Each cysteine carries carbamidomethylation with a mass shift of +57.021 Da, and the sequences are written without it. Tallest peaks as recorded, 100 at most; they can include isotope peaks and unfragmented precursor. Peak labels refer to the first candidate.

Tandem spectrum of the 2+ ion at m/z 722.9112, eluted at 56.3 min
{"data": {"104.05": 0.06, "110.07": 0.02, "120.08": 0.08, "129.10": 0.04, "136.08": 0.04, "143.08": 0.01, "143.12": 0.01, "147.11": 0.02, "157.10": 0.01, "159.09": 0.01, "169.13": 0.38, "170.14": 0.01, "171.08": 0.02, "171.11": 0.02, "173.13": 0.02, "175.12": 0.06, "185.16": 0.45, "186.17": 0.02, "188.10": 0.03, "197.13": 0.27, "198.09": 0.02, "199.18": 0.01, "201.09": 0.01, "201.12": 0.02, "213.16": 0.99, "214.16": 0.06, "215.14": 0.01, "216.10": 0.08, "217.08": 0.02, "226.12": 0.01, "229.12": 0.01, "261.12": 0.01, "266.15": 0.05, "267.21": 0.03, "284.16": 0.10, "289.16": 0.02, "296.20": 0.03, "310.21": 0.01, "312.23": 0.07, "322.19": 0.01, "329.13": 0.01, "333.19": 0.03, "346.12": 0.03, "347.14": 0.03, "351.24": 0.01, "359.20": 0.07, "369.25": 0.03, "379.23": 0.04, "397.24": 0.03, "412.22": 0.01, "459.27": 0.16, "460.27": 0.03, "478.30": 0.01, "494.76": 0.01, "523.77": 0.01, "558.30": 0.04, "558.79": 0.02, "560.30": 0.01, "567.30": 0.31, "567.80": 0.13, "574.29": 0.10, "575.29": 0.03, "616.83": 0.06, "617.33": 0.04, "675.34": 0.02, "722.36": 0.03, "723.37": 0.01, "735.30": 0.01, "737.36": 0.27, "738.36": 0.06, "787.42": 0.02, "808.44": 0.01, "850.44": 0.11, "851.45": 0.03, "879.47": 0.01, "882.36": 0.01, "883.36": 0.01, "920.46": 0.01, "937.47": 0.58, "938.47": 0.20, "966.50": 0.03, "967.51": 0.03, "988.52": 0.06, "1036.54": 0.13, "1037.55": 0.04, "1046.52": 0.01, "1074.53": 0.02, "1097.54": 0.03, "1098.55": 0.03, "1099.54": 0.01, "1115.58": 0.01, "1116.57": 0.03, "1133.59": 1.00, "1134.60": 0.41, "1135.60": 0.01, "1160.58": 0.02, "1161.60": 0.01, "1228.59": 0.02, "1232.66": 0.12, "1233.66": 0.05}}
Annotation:
ion	m/z
y1+ +R	175.12
y2+ +N	289.16
y4+ +AV	459.27
y5+ +D	574.29
y6+ +Y	737.36
y7+ +I	850.44
y8+ +S	937.47
y9+ +V	1036.54
y10+ +P	1133.59
y10++	567.30
y11+ +V	1232.66
y11++	616.83
b2+ +IV	213.16
b3+ +V	312.23
y10-H2O+	1115.58
y10-NH3+	1116.57
y10-H2O++	558.30
y10-NH3++	558.79
a2+	185.16
internal AV-CO	143.12
internal VP-CO	169.13
internal AV	171.11
internal SI-CO	173.13
internal VP	197.13
internal SI	201.12
internal PVS-H2O	266.15
internal PVS	284.16
internal VVP	296.20
internal PVSI	397.24
internal PVSIYD	675.34
Imm-Y	136.08
internal VP-CO M+1	170.14
a2+ M+1	186.17
b2+ M+1	214.16
y4+ M+1	460.27
y10++ M+1	567.80
y11++ M+1	617.33
y6+ M+1	738.36
y7+ M+1	851.45
y8+ M+1	938.47
y9+ M+1	1037.55
y10+ M+1	1134.60
y10+ M+2	1135.60
y11+ M+1	1233.66
Possible peptides:
1) IVVPVSIYDAVNR, 99%
Modified residues: none; Molecular formula: C66H109N17O19; Theoretical neutral mass: 1443.8086 Da; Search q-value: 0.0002; Protein's organism: Frankia alni

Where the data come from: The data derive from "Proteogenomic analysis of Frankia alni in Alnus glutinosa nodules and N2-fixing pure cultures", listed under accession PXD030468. The sample derives from Frankia alni. Pellets lysed in LDS buffer with bead-beating, short SDS-PAGE, single-band in-gel reduction, iodoacetamide alkylation and trypsin digestion. NanoLC C18 60 min gradient on a Q Exactive HF, Top20 data-dependent acquisition, spectral counting. Experimental condition: strain: ACN14a. Peptides were generated by digestion with trypsin. The mass spectrometer was Q Exactive HF.